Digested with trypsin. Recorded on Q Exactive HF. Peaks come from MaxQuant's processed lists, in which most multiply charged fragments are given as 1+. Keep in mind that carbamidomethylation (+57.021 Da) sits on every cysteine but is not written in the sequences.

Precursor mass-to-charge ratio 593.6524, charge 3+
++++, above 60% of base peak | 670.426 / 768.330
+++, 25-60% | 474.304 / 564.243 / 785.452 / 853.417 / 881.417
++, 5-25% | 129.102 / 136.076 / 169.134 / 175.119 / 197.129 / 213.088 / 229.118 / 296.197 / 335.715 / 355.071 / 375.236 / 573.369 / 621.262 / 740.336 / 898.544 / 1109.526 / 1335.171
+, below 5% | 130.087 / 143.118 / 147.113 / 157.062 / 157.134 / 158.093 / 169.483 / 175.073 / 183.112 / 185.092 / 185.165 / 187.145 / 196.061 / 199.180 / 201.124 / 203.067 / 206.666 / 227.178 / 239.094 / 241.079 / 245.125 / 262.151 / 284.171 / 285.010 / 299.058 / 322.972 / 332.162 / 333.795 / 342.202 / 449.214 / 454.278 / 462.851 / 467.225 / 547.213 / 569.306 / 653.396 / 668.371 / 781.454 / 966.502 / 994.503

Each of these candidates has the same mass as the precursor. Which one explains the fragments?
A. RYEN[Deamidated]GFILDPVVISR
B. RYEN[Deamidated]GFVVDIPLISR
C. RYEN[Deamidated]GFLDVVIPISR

A, i.e. RYEN[Deamidated]GFILDPVVISR. Matching b and y ions: 16 for A, 7 for B and 9 for C.

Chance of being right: 99%
Marked peaks: immonium Y (136.08) | y1-NH3 (158.09) | int. PV-CO (169.13) | y1 (175.12) | int. IS-H2O (183.11) | int. DP-CO (185.09) | int. PV (197.13) | int. IL-CO (199.18) | int. IS (201.12) | int. DP (213.09) | int. IL (227.18) | int. LD (229.12) | y2-NH3 (245.13) | y2 (262.15) | int. PVV (296.20) | y6^2 (335.72) | int. ILD (342.20) | y3 (375.24) | b3 (449.21) | y4 (474.30) | b4-NH3 (547.21) | b4 (564.24) | y5 (573.37) | b5 (621.26) | y6-NH3 (653.40) | y6 (670.43) | a6 (740.34) | b6 (768.33) | y7 (785.45) | a7 (853.42) | b7 (881.42) | y8 (898.54) | a8 (966.50) | b8 (994.50) | b9 (1109.53)